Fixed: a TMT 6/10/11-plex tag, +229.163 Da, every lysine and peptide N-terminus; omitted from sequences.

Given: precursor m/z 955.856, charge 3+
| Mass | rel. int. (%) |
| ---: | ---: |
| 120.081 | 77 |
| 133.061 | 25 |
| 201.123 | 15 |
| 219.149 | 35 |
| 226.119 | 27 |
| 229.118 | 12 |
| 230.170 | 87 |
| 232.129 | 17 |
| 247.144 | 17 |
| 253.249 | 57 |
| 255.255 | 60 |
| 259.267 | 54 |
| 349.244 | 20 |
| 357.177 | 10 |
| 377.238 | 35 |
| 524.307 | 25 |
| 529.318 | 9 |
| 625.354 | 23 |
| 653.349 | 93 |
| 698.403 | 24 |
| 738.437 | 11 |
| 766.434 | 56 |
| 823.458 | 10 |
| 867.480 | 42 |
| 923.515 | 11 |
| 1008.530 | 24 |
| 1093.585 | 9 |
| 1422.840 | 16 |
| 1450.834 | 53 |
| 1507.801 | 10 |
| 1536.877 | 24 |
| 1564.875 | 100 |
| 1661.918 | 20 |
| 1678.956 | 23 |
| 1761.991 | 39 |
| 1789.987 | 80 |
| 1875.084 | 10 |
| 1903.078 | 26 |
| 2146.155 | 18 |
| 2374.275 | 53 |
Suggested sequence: FFEITPEKNPQLQDLDIFVN [firm]
Elemental formula: C128[13C]8H207N27[15N]2O38; Theoretical neutral mass: 2864.5366 Da; Bonds covered: 15 of 19; Observed mass: 2864.546 Da; Peptide ends: one end was not made by the enzyme; Order not shown by the fragments: P6-E7, Q13-D14, L15-D16, I17-F18
Peak identities:
  1564.875 b9
  653.349 b3
  230.170 tag ion
  1789.987 b11
  120.081 immonium F
  766.434 b4
  2374.275 b16
  1450.834 b8
  867.480 b5
  1761.991 a11
  377.238 b1
  219.149 int. FV-28
  226.119 int. PQ
  1903.078 b12
  524.307 b2
  133.061 y1
  698.403 int. PEKN
  1536.877 a9
  625.354 a3
  349.244 a1
  1661.918 b10
  2146.155 b14
  247.144 int. FV
  232.129 y2
  1422.840 a8
  201.123 int. DL-28
  229.118 int. DL
  923.515 int. PEKNPQ
  738.437 a4
  357.177 int. LQD
  1875.084 a12
  1093.585 b7

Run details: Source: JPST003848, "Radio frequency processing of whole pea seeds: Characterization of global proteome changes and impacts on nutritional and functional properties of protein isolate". The biological source of the sample is Lathyrus oleraceus subsp. oleraceus. Protein isolate from pea seeds, TMT labelling, fractionation into 8 fractions per plex, LC-MS/MS on Q Exactive. Sample details: material: seed protein isolate. The digest was prepared with trypsin. Measurements were performed with Q Exactive as the instrument.